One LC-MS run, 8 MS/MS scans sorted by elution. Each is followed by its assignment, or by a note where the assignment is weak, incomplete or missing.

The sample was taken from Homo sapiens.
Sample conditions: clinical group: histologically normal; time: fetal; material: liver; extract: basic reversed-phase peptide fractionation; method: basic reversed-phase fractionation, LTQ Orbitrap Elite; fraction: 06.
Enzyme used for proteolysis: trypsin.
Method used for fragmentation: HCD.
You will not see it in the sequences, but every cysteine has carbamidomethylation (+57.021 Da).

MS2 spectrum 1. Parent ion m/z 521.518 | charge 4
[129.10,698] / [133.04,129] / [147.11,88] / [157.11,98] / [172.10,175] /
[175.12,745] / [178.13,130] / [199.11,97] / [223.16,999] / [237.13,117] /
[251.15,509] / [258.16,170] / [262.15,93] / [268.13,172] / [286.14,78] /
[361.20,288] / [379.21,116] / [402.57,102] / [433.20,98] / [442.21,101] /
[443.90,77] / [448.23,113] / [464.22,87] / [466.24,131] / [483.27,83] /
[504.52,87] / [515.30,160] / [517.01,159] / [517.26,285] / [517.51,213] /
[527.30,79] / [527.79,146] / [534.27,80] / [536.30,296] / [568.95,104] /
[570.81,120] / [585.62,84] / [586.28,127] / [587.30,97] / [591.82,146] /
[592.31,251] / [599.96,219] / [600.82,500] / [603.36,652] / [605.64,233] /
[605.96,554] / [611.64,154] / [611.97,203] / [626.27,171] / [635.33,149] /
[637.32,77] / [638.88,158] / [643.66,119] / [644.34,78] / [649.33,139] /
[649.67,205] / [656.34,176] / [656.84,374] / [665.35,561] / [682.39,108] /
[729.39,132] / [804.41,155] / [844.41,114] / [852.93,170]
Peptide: HIQSCKEESALREPSRR [99%]
Calculated monoisotopic mass: 2082.0389 Da; Residues whose order the peaks leave open: S9-R12, P14-R16
Matched peaks:
133.04	immonium C(cam)
157.11	y(1)-H2O
175.12	y(1)
223.16	a(2)
251.15	b(2)
258.16	y(4)^2
361.20	b(3)-H2O
379.21	b(3)
433.20	b(7)-H2O^2
442.21	b(7)^2
443.90	y(11)^3
448.23	b(4)-H2O
466.24	b(4)
517.01	p-H2O^4
517.26	p-NH3^4
517.51	p-NH3^4 13C
527.30	y(9)-H2O^2
527.79	y(9)-NH3^2
536.30	y(9)^2
568.95	y(14)^3
591.82	y(10)-H2O^2
592.31	y(10)-NH3^2
600.82	y(10)^2
611.64	y(15)^3
611.97	y(15)^3 13C
626.27	b(5)
644.34	y(5)
649.33	y(16)^3
649.67	y(16)^3 13C
656.34	y(11)-H2O^2
656.84	y(11)-NH3^2
665.35	y(11)^2
729.39	y(12)^2
844.41	y(14)-NH3^2
852.93	y(14)^2

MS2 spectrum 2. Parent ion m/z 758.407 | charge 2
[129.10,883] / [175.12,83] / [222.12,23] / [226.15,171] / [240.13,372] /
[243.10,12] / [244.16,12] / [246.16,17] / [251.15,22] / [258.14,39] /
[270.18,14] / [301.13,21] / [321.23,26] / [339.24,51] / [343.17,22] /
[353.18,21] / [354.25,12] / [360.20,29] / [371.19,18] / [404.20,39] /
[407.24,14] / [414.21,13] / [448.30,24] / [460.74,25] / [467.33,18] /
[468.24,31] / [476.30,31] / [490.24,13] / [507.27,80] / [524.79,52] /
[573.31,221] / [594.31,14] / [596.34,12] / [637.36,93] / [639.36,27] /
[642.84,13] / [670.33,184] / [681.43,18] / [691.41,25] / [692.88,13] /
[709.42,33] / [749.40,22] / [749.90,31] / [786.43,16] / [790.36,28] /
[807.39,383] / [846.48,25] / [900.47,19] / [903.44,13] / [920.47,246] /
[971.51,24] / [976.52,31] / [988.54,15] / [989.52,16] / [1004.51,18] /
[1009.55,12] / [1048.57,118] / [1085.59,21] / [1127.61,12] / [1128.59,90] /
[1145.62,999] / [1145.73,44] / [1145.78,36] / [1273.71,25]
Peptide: (+42.01)-AEKPKLHYFNAR [99%]
Calculated monoisotopic mass: 1514.7994 Da; Residues whose order the peaks leave open: A1-E2
Matched peaks:
175.12	y(1)
226.15	int. KP
240.13	int. EK-H2O
243.10	b(2)
246.16	y(2)
251.15	int. LH
258.14	int. EK
301.13	int. HY
339.24	int. PKL
343.17	y(3)-NH3
353.18	b(3)-H2O
354.25	int. KPK
360.20	y(3)
371.19	b(3)
404.20	y(6)^2
414.21	int. LHY
460.74	y(7)^2
467.33	int. KPKL
468.24	b(4)
476.30	int. PKLH
490.24	y(4)-NH3
507.27	y(4)
524.79	y(8)^2
573.31	y(9)^2
596.34	b(5)
637.36	y(10)^2
639.36	int. PKLHY
670.33	y(5)
681.43	a(6)
691.41	b(6)-H2O
692.88	y(11)-H2O^2
709.42	b(6)
749.40	p-H2O^2
749.90	p-NH3^2
786.43	int. PKLHYF
790.36	y(6)-NH3
807.39	y(6)
846.48	b(7)
903.44	y(7)-NH3
920.47	y(7)
1009.55	b(8)
1048.57	y(8)
1128.59	y(9)-NH3
1145.62	y(9)
1273.71	y(10)

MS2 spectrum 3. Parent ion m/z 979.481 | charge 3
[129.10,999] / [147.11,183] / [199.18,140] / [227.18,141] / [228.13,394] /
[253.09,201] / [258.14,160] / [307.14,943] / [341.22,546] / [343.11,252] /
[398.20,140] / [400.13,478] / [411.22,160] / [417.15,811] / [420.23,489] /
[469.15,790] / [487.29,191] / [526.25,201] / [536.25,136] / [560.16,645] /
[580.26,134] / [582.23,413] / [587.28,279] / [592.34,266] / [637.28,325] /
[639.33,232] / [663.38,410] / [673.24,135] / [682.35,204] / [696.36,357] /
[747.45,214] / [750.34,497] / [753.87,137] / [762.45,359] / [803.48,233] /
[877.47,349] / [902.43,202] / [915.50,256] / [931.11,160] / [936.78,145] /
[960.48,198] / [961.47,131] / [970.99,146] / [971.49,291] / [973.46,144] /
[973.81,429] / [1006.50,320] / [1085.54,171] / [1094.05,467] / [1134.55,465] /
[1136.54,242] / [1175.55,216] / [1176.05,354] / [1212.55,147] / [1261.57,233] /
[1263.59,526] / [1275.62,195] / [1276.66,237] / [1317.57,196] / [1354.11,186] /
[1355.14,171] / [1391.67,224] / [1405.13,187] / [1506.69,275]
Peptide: KTGQGDYPLNNELDKEQEDVASTTRK [90%]
Calculated monoisotopic mass: 2935.4159 Da; Residues whose order the peaks leave open: T2-D6, P8-L9, N10-L13, K15-E18, S22-R25
Matched peaks:
129.10	y(1)-H2O
147.11	y(1)
258.14	int. VAS
398.20	b(4)-NH3
587.28	b(6)
592.34	y(5)
663.38	y(6)
696.36	y(12)^2
750.34	b(7)
753.87	y(13)^2
762.45	y(7)
877.47	y(8)
936.78	y(25)^3
960.48	b(9)
973.81	p-NH3^3
1085.54	y(19)-NH3^2
1094.05	y(19)^2

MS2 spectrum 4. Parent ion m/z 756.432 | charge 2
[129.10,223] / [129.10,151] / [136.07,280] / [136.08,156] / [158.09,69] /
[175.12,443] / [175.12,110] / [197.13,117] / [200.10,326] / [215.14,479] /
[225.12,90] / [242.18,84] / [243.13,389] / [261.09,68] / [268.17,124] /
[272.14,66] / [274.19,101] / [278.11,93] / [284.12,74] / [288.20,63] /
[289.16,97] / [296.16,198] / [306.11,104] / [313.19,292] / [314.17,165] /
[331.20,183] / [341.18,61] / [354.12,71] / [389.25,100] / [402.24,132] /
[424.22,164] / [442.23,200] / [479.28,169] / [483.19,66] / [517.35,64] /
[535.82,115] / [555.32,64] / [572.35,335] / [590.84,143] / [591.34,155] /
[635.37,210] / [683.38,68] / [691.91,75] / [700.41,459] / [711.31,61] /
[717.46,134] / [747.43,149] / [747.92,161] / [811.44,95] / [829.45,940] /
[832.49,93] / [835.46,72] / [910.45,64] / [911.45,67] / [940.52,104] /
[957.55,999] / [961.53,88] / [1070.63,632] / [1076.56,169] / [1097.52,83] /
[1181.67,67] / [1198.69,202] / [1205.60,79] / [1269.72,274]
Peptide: ELAQLKEQGLLNR [99%]
Calculated monoisotopic mass: 1510.8467 Da; Residues whose order the peaks leave open: G9-L10
Matched peaks:
158.09	y(1)-NH3
175.12	y(1)
200.10	int. AQ
215.14	a(2)
225.12	b(2)-H2O
242.18	int. LK
243.13	b(2)
272.14	y(2)-NH3
289.16	y(2)
296.16	b(3)-H2O
313.19	int. LAQ
314.17	b(3)
402.24	y(3)
424.22	b(4)-H2O
442.23	b(4)
479.28	y(8)^2
535.82	y(9)^2
555.32	b(5)
572.35	y(5)
590.84	y(10)-H2O^2
591.34	y(10)-NH3^2
635.37	y(11)^2
683.38	y(6)-NH3
691.91	y(12)^2
700.41	y(6)
747.92	p-NH3^2
811.44	y(7)-H2O
829.45	y(7)
957.55	y(8)
1070.63	y(9)
1181.67	y(10)-NH3
1198.69	y(10)
1269.72	y(11)

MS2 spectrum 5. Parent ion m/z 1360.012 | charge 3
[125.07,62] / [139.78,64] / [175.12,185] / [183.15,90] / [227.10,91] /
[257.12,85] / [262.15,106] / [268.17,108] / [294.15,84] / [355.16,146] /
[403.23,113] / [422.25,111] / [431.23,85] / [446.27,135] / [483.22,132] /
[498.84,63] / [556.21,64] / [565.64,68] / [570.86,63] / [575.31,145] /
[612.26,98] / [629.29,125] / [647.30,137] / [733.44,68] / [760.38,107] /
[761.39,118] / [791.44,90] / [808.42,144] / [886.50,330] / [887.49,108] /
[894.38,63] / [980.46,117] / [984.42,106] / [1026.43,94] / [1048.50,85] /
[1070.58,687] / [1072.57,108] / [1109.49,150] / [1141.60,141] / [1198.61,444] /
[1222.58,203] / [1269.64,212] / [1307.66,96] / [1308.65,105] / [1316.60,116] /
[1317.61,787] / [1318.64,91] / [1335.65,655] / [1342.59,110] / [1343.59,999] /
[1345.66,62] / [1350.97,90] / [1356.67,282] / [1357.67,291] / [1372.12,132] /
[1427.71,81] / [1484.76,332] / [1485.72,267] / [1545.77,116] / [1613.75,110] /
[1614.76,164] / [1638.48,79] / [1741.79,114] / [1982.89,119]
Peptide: GVHKEGSLGDELLPLGYSEPEQQEGASAGAPSPTLELASR via the M+1 peak [90%]
Calculated monoisotopic mass: 4075.9974 Da; Residues whose order the peaks leave open: G1-H3, E5-L8, G9-D10, L13-E19, P20-E24, A26-A28, P31-S32, P33-L35, L37-A38
Matched peaks:
175.12	y(1)
262.15	y(2)
268.17	int. PLG
294.15	b(3)
355.16	int. PEQ
422.25	b(4)
431.23	int. PLGY
446.27	y(4)
483.22	int. PEQQ
575.31	y(5)
612.26	int. PEQQE
647.30	int. PLGYSE
808.42	b(8)
886.50	y(8)
980.46	b(10)
1048.50	y(21)^2
1070.58	y(10)
1109.49	b(11)
1141.60	y(11)
1198.61	y(12)
1222.58	b(12)
1316.60	b(25)-H2O^2
1318.64	b(13)-NH3
1427.71	y(15)
1484.76	y(16)

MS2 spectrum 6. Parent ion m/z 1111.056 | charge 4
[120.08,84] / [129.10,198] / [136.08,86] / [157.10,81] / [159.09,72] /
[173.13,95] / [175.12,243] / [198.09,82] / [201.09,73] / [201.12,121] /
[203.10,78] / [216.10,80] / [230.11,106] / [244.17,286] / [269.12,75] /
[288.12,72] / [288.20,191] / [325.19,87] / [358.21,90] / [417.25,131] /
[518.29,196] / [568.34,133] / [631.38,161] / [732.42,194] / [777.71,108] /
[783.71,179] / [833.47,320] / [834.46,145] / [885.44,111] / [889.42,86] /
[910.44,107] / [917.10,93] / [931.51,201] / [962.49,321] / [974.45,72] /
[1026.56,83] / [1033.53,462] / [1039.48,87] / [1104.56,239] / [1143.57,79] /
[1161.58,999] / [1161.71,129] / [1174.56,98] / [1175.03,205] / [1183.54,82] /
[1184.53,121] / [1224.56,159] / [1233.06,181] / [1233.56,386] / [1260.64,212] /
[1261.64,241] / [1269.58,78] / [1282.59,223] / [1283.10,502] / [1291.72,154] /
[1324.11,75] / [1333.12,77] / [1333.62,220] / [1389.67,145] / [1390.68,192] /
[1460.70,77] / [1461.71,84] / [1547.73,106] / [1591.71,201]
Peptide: KNREELDKYWSQQIEESTTVVTTQSAEVGAAETTLTELR [60%]; another sequence or form [40%]
Matched peaks:
136.08	immonium Y
159.09	immonium W
175.12	y(1)
288.20	y(2)
417.25	y(3)
518.29	y(4)
631.38	y(5)
732.42	y(6)
833.47	y(7)
885.44	b(7)
1174.56	b(19)-H2O^2

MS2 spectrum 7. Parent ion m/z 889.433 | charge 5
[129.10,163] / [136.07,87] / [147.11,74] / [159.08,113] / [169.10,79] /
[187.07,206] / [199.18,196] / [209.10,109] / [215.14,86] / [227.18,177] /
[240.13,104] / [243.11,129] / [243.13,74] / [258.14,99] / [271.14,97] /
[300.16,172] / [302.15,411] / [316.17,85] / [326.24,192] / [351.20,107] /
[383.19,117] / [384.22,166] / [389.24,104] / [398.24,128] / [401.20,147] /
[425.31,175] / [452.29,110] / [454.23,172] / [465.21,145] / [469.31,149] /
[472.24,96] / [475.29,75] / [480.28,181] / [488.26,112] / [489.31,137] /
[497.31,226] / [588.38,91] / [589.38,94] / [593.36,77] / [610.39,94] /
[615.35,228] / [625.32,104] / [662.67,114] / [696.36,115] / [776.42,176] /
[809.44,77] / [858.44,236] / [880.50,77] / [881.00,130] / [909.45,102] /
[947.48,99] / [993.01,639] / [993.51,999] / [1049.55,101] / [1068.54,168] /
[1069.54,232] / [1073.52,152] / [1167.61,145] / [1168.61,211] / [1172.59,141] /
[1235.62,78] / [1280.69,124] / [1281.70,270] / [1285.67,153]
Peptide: DALTAIEKPTGDEQSSGCLENQLPAFLEELCHEKEILEK via the M+1 peak [25%]; DALTAIEKPTGDEQSSGCLEN(+0.98)QLPAFLEELCHEKEILEK [20%]; DALTAIEKPTGDEQSSGCLENQ(+0.98)LPAFLEELCHEKEILEK [10%]; DALTAIEKPTGDEQ(+0.98)SSGCLENQLPAFLEELCHEKEILEK [5%]; another sequence or form [40%]
Matched peaks, taking the likeliest candidate:
129.10	y(1)-H2O
147.11	y(1)
159.08	a(2)
187.07	b(2)
258.14	y(2)-H2O
300.16	b(3)
316.17	int. PAF
383.19	b(4)-H2O
384.22	int. KPTG
389.24	y(3)
401.20	b(4)
454.23	b(5)-H2O
472.24	b(5)
696.36	b(7)-H2O
993.01	y(16)^2
993.51	y(16)^2 13C
1049.55	y(17)^2

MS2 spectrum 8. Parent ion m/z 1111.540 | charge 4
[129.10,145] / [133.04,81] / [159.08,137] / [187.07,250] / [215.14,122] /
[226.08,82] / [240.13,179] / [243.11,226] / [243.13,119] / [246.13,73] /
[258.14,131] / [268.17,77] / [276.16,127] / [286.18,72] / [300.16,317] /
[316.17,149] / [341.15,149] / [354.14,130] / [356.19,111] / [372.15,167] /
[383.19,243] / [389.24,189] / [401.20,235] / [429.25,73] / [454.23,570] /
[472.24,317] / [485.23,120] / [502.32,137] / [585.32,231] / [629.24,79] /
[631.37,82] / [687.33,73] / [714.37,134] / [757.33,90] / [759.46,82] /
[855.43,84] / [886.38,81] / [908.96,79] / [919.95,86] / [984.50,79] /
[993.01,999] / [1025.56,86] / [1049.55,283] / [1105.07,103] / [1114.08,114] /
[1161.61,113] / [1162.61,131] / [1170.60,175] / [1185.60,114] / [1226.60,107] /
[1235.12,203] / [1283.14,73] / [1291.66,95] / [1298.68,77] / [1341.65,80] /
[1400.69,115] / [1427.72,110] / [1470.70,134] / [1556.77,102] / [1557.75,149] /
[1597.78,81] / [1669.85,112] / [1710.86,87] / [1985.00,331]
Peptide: DALTAIEKPTGDEQ(+0.98)SSGCLENQLPAFLEELCHEKEILEK [50%]; DALTAIEKPTGDEQSSGCLENQLPAFLEELCHEKEILEK via the M+1 peak [50%]
A deamidated peptide is hard to tell from a heavier isotope of the unmodified one.
Matched peaks, taking the likeliest candidate:
129.10	y(1)-H2O
133.04	immonium C(cam)
159.08	a(2)
187.07	b(2)
215.14	int. LT
243.11	int. NQ
243.13	int. IE
258.14	y(2)-H2O
268.17	int. ALT-H2O
276.16	y(2)
286.18	int. ALT
300.16	b(3)
316.17	int. PAF
354.14	int. ENQ-H2O
356.19	int. NQL
372.15	int. ENQ
383.19	b(4)-H2O
389.24	y(3)
401.20	b(4)
429.25	int. LPAF
454.23	b(5)-H2O
472.24	b(5)
485.23	int. LENQ
502.32	y(4)
585.32	b(6)
629.24	int. PTGDEQ(+0.98)
631.37	y(5)
687.33	int. PAFLEE
714.37	b(7)
759.46	y(6)
908.96	y(14)^2
984.50	y(16)-NH3^2
993.01	y(16)^2
1025.56	y(8)
1049.55	y(17)^2
1105.07	y(18)-NH3^2
1170.60	y(19)^2
1185.60	y(9)
1226.60	y(20)-NH3^2
1235.12	y(20)^2
1283.14	y(21)-NH3^2
1291.66	y(21)^2
1298.68	y(10)
1341.65	b(13)
1427.72	y(11)
1470.70	b(14)
1556.77	y(12)
1669.85	y(13)
1985.00	y(16)